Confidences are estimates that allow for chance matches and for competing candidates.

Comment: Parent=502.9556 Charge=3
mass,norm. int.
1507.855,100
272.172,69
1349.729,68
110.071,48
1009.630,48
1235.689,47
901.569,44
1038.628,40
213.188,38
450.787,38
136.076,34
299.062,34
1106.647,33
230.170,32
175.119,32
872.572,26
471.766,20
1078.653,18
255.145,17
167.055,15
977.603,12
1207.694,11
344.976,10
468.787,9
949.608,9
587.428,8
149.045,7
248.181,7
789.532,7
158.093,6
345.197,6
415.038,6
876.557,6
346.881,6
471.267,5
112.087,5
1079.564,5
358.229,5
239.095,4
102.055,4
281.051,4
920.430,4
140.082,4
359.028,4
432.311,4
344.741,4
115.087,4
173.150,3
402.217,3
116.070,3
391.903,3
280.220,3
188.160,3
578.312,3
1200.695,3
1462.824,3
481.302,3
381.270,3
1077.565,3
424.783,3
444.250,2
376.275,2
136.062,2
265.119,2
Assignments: 175.119: y1, 272.172: y2, 920.430: y8, 587.428: b1, 344.741: b2++, 876.557: b4, 977.603: b5, 1106.647: b6, 1235.689: b7, 158.093: y1-NH3, 255.145: y2-NH3, 949.608: a5, 1078.653: a6, 1207.694: a7, 102.055: imm. E, 112.087: imm. R-NH3, 230.170: tag ion
Peptide call: (+229.16)-K(+229.16)TTSTEEPR
Reliability: near certain, 99%
Formula: C58[13C]8H113N15[15N]2O22 | Calculated mass: 1505.8455 Da | Precursor mass error: -0.4 ppm | Matched intensity: 31% | Bonds covered: 7 of 8 | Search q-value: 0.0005 | From protein: Intermembrane lipid transfer protein VPS13D (VPS13D, Q5THJ4) | Residues: 2090-2098 | Taxon: Homo sapiens | Precursor neutral mass: 1505.845 Da | Order not fixed by the main ion series: T3-S4

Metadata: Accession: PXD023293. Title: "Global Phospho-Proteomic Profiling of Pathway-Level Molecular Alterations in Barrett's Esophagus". The sample was obtained from Homo sapiens. Recorded for this sample: material: esophageal biopsy; multiplexed: Barrett's esophagus, paired adjacent normal and non-Barrett's control biopsies. Protease for the digest: trypsin. Measurements were performed with Q Exactive HF-X as the instrument. These are deconvoluted peaks, so an ion of higher charge, the precursor included, can appear at its 1+ m/z.